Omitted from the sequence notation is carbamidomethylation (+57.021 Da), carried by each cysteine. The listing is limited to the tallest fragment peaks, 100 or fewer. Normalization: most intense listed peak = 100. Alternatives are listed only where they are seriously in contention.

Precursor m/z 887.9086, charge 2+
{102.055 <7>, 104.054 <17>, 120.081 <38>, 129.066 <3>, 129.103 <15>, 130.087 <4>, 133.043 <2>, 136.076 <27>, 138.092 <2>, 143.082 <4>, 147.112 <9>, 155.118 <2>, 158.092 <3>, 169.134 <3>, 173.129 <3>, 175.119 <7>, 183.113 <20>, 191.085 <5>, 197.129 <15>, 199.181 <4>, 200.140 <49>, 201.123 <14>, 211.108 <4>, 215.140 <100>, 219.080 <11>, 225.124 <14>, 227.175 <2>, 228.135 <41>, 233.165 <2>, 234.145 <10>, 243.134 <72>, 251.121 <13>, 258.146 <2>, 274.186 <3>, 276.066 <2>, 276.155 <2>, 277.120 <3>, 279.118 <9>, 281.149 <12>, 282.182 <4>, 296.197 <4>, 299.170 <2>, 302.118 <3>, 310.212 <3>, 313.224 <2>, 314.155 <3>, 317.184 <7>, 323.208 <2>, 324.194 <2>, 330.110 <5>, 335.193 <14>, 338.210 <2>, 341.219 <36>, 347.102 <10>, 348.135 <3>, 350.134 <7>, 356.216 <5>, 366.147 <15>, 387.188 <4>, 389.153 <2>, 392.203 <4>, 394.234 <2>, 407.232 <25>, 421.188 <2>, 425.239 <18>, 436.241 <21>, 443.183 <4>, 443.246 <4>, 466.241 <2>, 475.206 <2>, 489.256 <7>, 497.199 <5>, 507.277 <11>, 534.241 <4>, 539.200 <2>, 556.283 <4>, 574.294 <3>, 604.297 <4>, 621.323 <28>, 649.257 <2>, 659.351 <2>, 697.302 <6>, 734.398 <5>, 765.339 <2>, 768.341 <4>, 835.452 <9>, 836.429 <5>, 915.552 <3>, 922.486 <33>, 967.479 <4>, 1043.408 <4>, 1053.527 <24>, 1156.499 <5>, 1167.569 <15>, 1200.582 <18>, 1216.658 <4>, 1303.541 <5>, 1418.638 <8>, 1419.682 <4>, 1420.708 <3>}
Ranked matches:
1) NLLMFICDAYEEEK (secure, 99%)
Modifications: only the fixed ones
Elemental formula: C78H119N17O26S2
Theoretical neutral mass: 1773.7954 Da
Intensity explained: 31%
Protein: Glycine--tRNA ligase (glyQS, A0A0B7GZ58)
Measured neutral mass: 1773.803 Da
What each peak is: 200.140 -> a2; 228.135 -> b2; 120.081 -> Imm-F; 341.219 -> b3; 136.076 -> Imm-Y; 104.054 -> Imm-M; 129.103 -> y1-H2O; 347.102 -> internal CDA; 147.112 -> y1; 350.134 -> internal DAY; 102.055 -> Imm-E; 697.302 -> y5; 1156.499 -> y9; 1303.541 -> y10; 534.241 -> y4; 211.108 -> b2-NH3; 130.087 -> y1-NH3; 387.188 -> y3-H2O; 1043.408 -> y8; 392.203 -> internal LMF; 768.341 -> y6; 323.208 -> b3-H2O; 324.194 -> b3-NH3; 765.339 -> y12-H2O(2+); 313.224 -> a3; 276.155 -> y2; 421.188 -> internal FIC; 258.146 -> y2-H2O; 133.043 -> Imm-C(cam)
Probably co-isolated: ELISMFMSTINATTSK (2+), giving 234.145 -> y2; 243.134 -> b2; 335.193 -> y3; 356.216 -> b3; 436.241 -> y4; 507.277 -> y5; 574.294 -> b5; 621.323 -> y6; 835.452 -> y8; 922.486 -> y9; 1053.527 -> y10

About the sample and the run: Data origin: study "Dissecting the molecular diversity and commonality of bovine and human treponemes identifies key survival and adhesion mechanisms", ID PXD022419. Conditions of this sample: material: cell pellet. The protease here was trypsin. The experiment used Q Exactive as its mass spectrometer.